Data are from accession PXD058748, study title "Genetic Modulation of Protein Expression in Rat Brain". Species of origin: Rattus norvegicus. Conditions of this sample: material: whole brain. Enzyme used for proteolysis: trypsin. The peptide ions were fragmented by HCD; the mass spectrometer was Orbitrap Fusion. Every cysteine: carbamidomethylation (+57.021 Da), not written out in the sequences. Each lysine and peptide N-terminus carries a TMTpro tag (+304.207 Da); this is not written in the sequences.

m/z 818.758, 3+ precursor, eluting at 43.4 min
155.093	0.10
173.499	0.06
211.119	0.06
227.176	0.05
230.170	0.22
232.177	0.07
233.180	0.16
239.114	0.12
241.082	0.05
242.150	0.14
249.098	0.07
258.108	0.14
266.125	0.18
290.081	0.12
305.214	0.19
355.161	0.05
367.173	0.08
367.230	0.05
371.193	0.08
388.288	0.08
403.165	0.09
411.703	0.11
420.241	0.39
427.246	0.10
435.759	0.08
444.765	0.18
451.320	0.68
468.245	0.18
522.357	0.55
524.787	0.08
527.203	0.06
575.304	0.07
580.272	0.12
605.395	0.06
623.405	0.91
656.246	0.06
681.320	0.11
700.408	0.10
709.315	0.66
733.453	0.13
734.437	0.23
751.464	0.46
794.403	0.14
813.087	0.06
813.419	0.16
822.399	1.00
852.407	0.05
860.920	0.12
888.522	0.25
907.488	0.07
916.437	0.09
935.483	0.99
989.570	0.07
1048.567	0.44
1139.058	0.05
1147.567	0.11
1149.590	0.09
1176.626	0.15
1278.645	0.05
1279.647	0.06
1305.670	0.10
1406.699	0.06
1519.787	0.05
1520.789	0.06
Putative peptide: DCELLLQECTHQTAK
Confidence: 0.99
Elemental formula: C91[13C]14H174N24[15N]4O34S2
Calculated mass: 2453.2540 Da
Protein match: SEC14-like 2 (S. cerevisiae) (Sec14l2, Q5EBD0)
Protein positions: 127-141
Measured neutral mass: 2453.252 Da
Annotated peaks:
ion	m/z
y1	451.320
y2	522.357
y3	623.405
y4	751.464
y5	888.522
y5(2+)	444.765
y6	989.570
y7(2+)	575.304
y8	1278.645
y9	1406.699
y10	1519.787
b1	420.241
b2	580.272
b3	709.315
b4	822.399
b5	935.483
b6	1048.567
b7	1176.626
b8	1305.670
b11(2+)	852.407
b12(2+)	916.437
y3-H2O	605.395
y4-H2O	733.453
y4-NH3	734.437
y4-H2O(2+)	367.230
y5-H2O(2+)	435.759
a3	681.320
a4	794.403
a5	907.488
prec-NH3(3+)	813.087
int TH-CO	211.119
int LL	227.176
int TH	239.114
int LQ	242.150
int QE	258.108
int HQ	266.125
int CE	290.081
int THQ	367.173
int LQE	371.193
int CEL	403.165
int CTHQ	527.203
intact tag	305.214
prec-NH3(3+)+i	813.419
y8+i	1279.647
y10+i	1520.789